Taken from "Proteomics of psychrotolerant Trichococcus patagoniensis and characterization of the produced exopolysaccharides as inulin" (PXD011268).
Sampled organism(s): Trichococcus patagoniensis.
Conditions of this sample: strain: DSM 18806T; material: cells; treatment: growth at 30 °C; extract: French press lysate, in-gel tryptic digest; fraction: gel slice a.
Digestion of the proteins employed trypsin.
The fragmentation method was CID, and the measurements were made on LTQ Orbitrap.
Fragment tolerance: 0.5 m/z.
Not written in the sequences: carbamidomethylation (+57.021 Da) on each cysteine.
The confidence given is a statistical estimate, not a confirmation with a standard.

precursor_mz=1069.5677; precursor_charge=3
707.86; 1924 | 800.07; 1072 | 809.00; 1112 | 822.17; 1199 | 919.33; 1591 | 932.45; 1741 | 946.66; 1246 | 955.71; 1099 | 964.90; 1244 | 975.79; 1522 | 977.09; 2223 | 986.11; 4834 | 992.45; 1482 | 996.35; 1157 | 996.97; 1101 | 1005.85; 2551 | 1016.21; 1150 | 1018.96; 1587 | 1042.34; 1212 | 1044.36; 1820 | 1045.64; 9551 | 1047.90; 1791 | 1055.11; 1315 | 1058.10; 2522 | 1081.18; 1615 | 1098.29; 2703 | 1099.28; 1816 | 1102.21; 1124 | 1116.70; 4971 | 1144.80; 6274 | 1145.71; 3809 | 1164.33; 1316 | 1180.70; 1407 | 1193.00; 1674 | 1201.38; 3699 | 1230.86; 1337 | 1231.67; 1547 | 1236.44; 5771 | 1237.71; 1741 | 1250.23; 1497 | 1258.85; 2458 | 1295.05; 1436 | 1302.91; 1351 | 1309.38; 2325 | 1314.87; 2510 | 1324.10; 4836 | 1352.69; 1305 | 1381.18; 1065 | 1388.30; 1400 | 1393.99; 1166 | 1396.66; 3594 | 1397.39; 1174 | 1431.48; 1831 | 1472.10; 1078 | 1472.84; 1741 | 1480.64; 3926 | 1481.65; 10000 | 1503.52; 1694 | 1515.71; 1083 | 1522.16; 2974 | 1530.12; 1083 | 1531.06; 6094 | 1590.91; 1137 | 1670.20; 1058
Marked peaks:
809.00 → b15^2+
822.17 → y8
986.11 → y18^2+
1005.85 → b18^2+
1042.34 → y19^2+
1055.11 → b19^2+
1098.29 → y10
1099.28 → y10 M+1
1193.00 → b21^2+
1236.44 → b11
1324.10 → b23^2+
1352.69 → b24^2+
1396.66 → y25^2+
1431.48 → b26^2+
1472.10 → b27-H2O^2+
1481.65 → b27^2+
1503.52 → y27^2+
1531.06 → b28^2+
Proposed peptide: TVTLPLVNREIPVIADDYVEM(ox)DFGTGVVK
Estimated confidence: 99%
Modifications: oxidation on M21
Formula: C144H232N34O46S
Precursor error: +7.2 ppm
Intensity explained: 37%
Backbone bonds with an ion: 13 of 28
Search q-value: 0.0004
Source protein: Valine--tRNA ligase (valS, A0A2T5IR62)
Position in protein: 248-276
Protein's organism: Trichococcus patagoniensis
Measured neutral mass: 3205.681 Da
Stretches of unproven order: T1-V2, T3-L4, P5-E10, P12-A15, D16-Y18, E20-M21, D22-F23, T25-G26